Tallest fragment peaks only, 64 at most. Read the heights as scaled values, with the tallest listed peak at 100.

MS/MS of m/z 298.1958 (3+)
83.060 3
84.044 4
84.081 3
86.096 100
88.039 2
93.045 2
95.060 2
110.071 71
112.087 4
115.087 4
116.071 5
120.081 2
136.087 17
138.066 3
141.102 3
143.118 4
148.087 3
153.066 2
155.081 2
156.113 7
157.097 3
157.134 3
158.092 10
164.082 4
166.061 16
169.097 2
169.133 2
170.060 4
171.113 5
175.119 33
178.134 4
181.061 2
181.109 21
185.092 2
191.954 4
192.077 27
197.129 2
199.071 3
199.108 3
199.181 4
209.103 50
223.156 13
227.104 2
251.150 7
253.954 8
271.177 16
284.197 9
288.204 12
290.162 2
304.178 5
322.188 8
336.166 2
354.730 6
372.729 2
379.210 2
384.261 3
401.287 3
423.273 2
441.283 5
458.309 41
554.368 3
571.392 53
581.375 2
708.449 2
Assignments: 175.119 y1; 288.204 y2; 401.287 y3; 458.309 y4; 571.392 y5; 708.449 y6; 354.730 y6^2; 322.188 b3; 158.092 y1-NH3; 271.177 y2-NH3; 384.261 y3-NH3; 441.283 y4-NH3; 554.368 y5-NH3; 304.178 b3-H2O; 157.134 a2; 143.118 int. LG-CO; 171.113 int. LG; 181.109 int. AH-CO; 209.103 int. AH; 223.156 int. HL-CO; 251.150 int. HL; 284.197 int. LGL; 379.210 int. AHLG; 86.096 Imm-L/I; 110.071 Imm-H; 112.087 Imm-R-NH3
Proposed sequence: LAHLGLLR (99%)
Modifications: none | Molecular formula: C41H73N13O9 | Calculated monoisotopic mass: 891.5654 Da | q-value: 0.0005 | Protein match: HEAT repeat-containing protein 1 (TGME49_311030, A0A125YY44) | Protein positions: 1391-1398

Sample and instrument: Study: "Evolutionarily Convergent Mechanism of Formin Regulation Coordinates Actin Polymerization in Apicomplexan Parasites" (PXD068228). Sample source (organism): Toxoplasma gondii ME49. Conditions of this sample: strain: ME49; extract: in-gel tryptic digest. The protease used was trypsin. The peptides were measured on Orbitrap Eclipse.